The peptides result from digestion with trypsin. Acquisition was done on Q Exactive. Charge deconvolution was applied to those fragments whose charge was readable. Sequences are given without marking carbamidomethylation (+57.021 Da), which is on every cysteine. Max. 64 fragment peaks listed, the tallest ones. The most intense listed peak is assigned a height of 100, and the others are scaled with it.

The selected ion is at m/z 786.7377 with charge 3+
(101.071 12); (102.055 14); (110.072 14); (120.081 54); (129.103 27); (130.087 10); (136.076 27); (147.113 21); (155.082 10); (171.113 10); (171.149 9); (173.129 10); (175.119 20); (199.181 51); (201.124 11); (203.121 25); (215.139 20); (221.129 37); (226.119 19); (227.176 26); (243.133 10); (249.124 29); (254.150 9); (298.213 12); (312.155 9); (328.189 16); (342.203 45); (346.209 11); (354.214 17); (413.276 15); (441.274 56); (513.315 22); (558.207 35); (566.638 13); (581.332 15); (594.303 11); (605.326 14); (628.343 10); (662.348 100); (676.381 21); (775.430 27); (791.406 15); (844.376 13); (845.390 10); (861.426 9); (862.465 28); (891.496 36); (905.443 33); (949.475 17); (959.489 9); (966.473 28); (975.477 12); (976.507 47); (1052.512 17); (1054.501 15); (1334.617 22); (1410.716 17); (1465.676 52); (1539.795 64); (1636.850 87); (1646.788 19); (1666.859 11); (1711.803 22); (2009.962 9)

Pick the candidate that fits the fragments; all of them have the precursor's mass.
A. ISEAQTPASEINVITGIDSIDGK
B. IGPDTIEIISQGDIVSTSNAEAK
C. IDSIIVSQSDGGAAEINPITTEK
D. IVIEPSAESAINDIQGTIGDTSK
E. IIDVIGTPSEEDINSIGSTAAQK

It is E, IIDVIGTPSEEDINSIGSTAAQK. Per candidate, the matched b and y ions number 3 for A, 2 for B, 1 for C, 1 for D and 11 for E.

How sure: very high, 99%
Fragment assignments:
immonium Q 101.07
immonium E 102.06
y1-H2O 129.10
y1-NH3 130.09
y1 147.11
a2 199.18
b2 227.18
internal-IDV 328.19
b3 342.20
y3 346.21
a4 413.28
b4 441.27
internal-PSEED 558.21
y12-NH3++ 594.30
y6 605.33
y7 662.35
y8 775.43
y9 862.47
y10 976.51
y16 1646.79